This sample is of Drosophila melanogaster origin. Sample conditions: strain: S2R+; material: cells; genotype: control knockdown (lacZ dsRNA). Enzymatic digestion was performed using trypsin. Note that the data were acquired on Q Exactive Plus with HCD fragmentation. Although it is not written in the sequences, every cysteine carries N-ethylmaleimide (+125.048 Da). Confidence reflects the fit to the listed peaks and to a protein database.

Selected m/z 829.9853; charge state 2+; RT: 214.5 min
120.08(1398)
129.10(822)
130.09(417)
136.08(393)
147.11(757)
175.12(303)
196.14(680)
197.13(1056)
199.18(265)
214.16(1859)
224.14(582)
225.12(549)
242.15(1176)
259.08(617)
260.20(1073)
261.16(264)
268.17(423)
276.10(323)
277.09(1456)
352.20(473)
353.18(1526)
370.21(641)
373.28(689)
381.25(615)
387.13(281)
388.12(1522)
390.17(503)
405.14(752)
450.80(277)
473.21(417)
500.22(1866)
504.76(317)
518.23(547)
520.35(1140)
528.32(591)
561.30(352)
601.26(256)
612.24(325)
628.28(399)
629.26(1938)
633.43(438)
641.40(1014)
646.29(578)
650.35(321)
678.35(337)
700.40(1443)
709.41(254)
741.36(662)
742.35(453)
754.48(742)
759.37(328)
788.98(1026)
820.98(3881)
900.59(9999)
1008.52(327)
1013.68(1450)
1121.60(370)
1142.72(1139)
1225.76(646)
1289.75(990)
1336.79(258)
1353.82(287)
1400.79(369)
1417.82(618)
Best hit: QIQM[Oxidation]EIPGLIFLLK
Estimated probability: 90%
Could also be: n/a
Modifications: oxidation on M4
Theoretical neutral mass: 1657.9477 Da
Error: +5.0 ppm
Explained intensity: 85%
From protein: Nucleoporin Nup188 (Nup188, A0A0B4K859)
Organism: Drosophila melanogaster
Assignments:
120.08(1398) <imm F>
129.10(822) <y1-H2O>
130.09(417) <y1-NH3>
136.08(393) <n/a>
147.11(757) <y1>
175.12(303) <n/a>
196.14(680) <n/a>
197.13(1056) <n/a>
199.18(265) <n/a>
214.16(1859) <a2>
224.14(582) <b2-H2O>
225.12(549) <b2-NH3>
242.15(1176) <b2>
259.08(617) <int M[Oxidation]E-H2O>
260.20(1073) <y2>
261.16(264) <int IF>
268.17(423) <int IPG>
276.10(323) <int QM[Oxidation]>
277.09(1456) <int M[Oxidation]E>
352.20(473) <b3-H2O>
353.18(1526) <b3-NH3>
370.21(641) <b3>
373.28(689) <y3>
381.25(615) <int IPGL>
387.13(281) <int QM[Oxidation]E-H2O>
388.12(1522) <n/a>
390.17(503) <int M[Oxidation]EI>
405.14(752) <int QM[Oxidation]E>
450.80(277) <y8 2+>
473.21(417) <n/a>
500.22(1866) <b4-NH3>
504.76(317) <n/a>
518.23(547) <int IQM[Oxidation]E>
520.35(1140) <y4>
528.32(591) <int PGLIF>
561.30(352) <n/a>
601.26(256) <n/a>
612.24(325) <n/a>
628.28(399) <b5-H2O>
629.26(1938) <b5-NH3>
633.43(438) <y5>
641.40(1014) <int PGLIFL>
646.29(578) <b5>
650.35(321) <n/a>
678.35(337) <n/a>
700.40(1443) <y12-H2O 2+>
709.41(254) <y12 2+>
741.36(662) <b6-H2O>
742.35(453) <b6-NH3>
754.48(742) <n/a>
759.37(328) <b6>
788.98(1026) <n/a>
820.98(3881) <prec-H2O 2+>
900.59(9999) <y8>
1008.52(327) <b9-H2O>
1013.68(1450) <y9>
1121.60(370) <b10-H2O>
1142.72(1139) <y10>
1225.76(646) <y11-CH4SO>
1289.75(990) <y11>
1336.79(258) <n/a>
1353.82(287) <y12-CH4SO>
1400.79(369) <y12-NH3>
1417.82(618) <y12>